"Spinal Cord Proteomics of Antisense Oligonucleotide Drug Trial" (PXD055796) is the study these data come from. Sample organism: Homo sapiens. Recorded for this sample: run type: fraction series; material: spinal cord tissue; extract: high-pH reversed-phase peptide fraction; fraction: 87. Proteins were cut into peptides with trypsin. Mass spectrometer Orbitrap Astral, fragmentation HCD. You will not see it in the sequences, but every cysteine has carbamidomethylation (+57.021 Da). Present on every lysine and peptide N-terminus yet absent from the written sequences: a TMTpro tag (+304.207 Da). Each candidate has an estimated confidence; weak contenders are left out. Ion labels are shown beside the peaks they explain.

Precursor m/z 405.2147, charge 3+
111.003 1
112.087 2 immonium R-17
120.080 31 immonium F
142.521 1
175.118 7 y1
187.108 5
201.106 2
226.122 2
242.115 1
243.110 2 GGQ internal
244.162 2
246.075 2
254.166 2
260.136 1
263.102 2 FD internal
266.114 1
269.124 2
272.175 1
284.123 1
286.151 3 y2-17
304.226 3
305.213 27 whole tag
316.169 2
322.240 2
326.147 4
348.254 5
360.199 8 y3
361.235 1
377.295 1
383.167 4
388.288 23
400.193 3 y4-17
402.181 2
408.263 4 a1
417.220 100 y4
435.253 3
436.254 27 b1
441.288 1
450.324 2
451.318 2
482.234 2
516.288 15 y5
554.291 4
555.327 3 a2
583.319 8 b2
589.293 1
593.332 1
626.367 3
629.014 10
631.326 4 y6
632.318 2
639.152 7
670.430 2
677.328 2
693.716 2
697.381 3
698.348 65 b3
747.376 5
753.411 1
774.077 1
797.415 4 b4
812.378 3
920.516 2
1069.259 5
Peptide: MFDVGGQR
How sure: 0.98
Mods: only the fixed ones
Monoisotopic mass: 1212.6246 Da
Neutral mass: 1212.622 Da
Residues whose order the peaks leave open: G6-Q7